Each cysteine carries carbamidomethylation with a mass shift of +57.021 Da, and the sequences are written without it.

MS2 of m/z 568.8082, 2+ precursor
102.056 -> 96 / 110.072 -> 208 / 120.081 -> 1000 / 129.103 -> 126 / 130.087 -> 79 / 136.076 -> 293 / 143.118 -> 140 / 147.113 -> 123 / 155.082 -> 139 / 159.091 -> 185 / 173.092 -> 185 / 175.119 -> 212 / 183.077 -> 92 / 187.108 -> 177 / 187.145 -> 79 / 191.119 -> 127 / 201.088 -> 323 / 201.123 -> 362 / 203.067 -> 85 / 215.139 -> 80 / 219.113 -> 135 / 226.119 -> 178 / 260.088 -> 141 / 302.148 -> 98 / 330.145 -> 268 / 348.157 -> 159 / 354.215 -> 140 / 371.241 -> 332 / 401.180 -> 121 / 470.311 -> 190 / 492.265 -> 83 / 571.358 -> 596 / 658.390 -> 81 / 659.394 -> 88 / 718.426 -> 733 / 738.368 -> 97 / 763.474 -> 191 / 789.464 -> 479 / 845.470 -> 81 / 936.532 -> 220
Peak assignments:
m/z 102.056: a1
m/z 120.081: immonium F
m/z 173.092: a2
m/z 175.119: y1
m/z 183.077: b2-H2O
m/z 191.119: int AF-CO
m/z 201.088: b2
m/z 201.123: int TV
m/z 219.113: int AF
m/z 330.145: b3-H2O
m/z 348.157: b3
m/z 354.215: y3-NH3
m/z 371.241: y3
m/z 401.180: b4-H2O
m/z 470.311: y4
m/z 571.358: y5
m/z 718.426: y6
m/z 789.464: y7
m/z 936.532: y8
Sequence: EAFAFTVPVR (confidence 0.99)
Calculated monoisotopic mass: 1135.6026 Da
Precursor mass error: -0.7 ppm
Matched intensity: 68%
Backbone bonds with an ion: 7 of 9
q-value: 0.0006
Taxon: Gallus gallus
Residues whose order the peaks leave open: E1-A2, P8-V9

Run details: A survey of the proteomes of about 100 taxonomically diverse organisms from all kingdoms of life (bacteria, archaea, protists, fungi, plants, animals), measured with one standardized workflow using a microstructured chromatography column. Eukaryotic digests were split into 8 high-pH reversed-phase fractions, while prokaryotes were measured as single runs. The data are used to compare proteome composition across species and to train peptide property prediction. The proteins underwent trypsin digestion. Instrument and fragmentation method: Q Exactive, HCD.